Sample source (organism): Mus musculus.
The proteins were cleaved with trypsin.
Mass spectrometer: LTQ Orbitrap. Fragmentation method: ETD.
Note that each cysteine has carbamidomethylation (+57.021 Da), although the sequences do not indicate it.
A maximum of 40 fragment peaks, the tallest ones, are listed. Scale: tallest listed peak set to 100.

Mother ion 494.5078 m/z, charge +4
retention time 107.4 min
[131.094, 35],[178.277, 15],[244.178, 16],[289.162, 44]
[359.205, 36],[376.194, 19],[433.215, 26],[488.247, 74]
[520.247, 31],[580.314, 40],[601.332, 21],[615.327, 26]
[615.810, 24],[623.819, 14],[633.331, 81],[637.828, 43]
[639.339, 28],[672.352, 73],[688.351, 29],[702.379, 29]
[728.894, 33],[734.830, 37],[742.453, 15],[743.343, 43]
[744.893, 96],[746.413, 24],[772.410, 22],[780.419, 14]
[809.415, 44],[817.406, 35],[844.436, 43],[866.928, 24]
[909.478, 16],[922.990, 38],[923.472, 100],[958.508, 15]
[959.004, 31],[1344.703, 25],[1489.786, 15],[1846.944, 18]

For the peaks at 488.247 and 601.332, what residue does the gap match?
The interval measures 113.085 and matches leucine or isoleucine (L/I), residue mass 113.084.

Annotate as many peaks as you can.
131.094,z1 +K
244.178,z2 +I
359.205,z3 +D
488.247,z4 +E
601.332,z5 +L
702.379,z6 +T
817.406,z7 +D
615.810,z10^2+ +YLH
672.352,z11^2+ +L
728.894,z12^2+ +L
772.410,z13^2+ +S
844.436,z15^2+ +SG
615.327,z16^3+ +R
289.162,c2 +DR
376.194,c3 +S
433.215,c4 +G
520.247,c5 +S
633.331,c6 +L
746.413,c7 +L
909.478,c8 +Y
580.314,c10^2+ +LH
637.828,c11^2+ +D
688.351,c12^2+ +T
744.893,c13^2+ +L
809.415,c14^2+ +E
866.928,c15^2+ +D
923.472,c16^2+ +I
1344.703,z11+H

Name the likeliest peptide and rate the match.
DRSGSLLYLHDTLEDIK
Probability: 0.99

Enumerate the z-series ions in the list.
z1, z2, z3, z4, z5, z6, z7, z10, z11, z12, z13, z15 and z16.

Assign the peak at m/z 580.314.
The signal at m/z 580.314 corresponds to c10^2+, namely the first 10 residues (DRSGSLLYLH), charge 2+.

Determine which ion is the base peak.
The ion at m/z 923.472 is c16^2+, corresponding to the first 16 residues (DRSGSLLYLHDTLEDI), charge 2+.

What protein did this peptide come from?
Deubiquitinating protein VCPIP1 (Vcpip1, Q8CDG3), residues 182 to 198.